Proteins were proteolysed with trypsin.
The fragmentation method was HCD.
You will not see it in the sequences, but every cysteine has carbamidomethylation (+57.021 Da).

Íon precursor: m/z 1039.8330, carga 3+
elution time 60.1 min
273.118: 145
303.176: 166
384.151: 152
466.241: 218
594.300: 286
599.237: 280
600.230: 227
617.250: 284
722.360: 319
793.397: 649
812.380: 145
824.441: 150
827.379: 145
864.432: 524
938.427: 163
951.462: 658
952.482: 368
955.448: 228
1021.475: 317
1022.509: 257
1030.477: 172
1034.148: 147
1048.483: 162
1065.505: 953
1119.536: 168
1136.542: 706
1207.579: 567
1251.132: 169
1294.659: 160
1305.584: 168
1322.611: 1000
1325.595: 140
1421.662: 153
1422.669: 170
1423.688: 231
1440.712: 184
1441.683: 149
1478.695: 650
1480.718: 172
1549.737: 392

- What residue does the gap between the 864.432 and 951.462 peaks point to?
  Spacing 87.030 -> serine (S), residue mass 87.032.

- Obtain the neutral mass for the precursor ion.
  Neutral mass = 3 × (m/z − 1.00728) = 3116.477 Da.

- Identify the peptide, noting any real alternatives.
  QSGQTDPLQKEEVQAGVDAANSAAQQYQR, 99%

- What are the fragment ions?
  303.176 (y2+), 466.241 (y3+), 594.300 (y4+), 722.360 (y5+), 793.397 (y6+), 864.432 (y7+), 951.462 (y8+), 1065.505 (y9+), 1136.542 (y10+), 1207.579 (y11+), 1322.611 (y12+), 1421.662 (y13+), 1478.695 (y14+), 1549.737 (y15+), 1251.132 (y23++), 273.118 (b3+), 617.250 (b6+), 827.379 (b8+), 955.448 (b9+), 1440.712 (b13+), 1048.483 (y9-NH3+), 1305.584 (y12-NH3+), 384.151 (b4-NH3+), 599.237 (b6-H2O+), 600.230 (b6-NH3+), 938.427 (b9-NH3+), 1422.669 (b13-H2O+), 1423.688 (b13-NH3+), 1034.148 (precursor-NH3+++)